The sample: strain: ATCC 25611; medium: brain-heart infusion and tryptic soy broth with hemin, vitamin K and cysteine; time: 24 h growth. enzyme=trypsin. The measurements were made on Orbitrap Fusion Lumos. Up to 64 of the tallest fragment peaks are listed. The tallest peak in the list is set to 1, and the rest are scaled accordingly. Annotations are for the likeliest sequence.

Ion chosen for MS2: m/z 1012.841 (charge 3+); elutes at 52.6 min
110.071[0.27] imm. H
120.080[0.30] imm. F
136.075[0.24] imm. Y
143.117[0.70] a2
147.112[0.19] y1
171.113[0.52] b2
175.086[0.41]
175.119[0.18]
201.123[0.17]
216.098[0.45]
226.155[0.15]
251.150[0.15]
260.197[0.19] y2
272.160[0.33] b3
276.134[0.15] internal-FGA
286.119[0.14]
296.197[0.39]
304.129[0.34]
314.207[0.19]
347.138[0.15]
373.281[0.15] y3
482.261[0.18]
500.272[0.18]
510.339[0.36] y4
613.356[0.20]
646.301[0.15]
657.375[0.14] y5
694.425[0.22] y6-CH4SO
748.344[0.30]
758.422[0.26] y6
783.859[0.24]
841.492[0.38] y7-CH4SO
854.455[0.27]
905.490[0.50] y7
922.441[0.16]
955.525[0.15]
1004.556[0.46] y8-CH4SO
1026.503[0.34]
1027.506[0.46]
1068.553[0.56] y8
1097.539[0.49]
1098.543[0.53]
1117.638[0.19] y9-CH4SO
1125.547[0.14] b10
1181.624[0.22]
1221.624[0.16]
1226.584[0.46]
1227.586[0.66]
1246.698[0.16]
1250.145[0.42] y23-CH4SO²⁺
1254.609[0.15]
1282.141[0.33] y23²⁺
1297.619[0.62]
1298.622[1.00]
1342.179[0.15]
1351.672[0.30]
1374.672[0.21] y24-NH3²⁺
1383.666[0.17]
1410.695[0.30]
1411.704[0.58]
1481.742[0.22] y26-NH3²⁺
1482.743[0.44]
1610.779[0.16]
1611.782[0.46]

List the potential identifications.
GLTW[+15.9949]GGSFFRPEATGFGALYFTM[+15.9949]HLLK
Chance of being right: 90%

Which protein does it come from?
Glutamate dehydrogenase (CUB97_03070, A0A2M8M818), residues 195 to 221 (other genes whose proteins hold it: 4).